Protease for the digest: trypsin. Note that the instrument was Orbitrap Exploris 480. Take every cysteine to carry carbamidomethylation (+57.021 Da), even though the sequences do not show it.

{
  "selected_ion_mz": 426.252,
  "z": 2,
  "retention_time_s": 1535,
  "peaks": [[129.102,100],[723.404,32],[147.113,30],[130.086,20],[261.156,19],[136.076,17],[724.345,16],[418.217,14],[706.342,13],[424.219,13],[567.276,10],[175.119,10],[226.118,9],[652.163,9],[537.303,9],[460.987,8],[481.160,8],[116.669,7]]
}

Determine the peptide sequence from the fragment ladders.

Precursor (2+) at m/z 426.252: neutral mass 850.489 Da.

y ladder, read from the C-terminal end, beginning with water plus a proton (19.018):
y1 147.113: +128.095 = K
y2 261.156: +114.043 = N
y3 424.219: +163.063 = Y
y4 537.303: +113.084 = L/I
y6 723.404: +186.101 = a mass that would fit S + V
End of the y ladder to MH+: 128.09 = K

Result: K(186.101 Da)LYNK, incomplete where a mass is shown. I and L are not distinguished.

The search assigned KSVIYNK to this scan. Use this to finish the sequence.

186.101 = SV (calculated 186.100)
Peptide mass: 850.491 Da (calculated).

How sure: 99%
Marked peaks: y1-H2O 129.102, y1-NH3 130.086, immonium Y 136.076, y1 147.113, y2 261.156, y3 424.219, y4 537.303, y6 723.404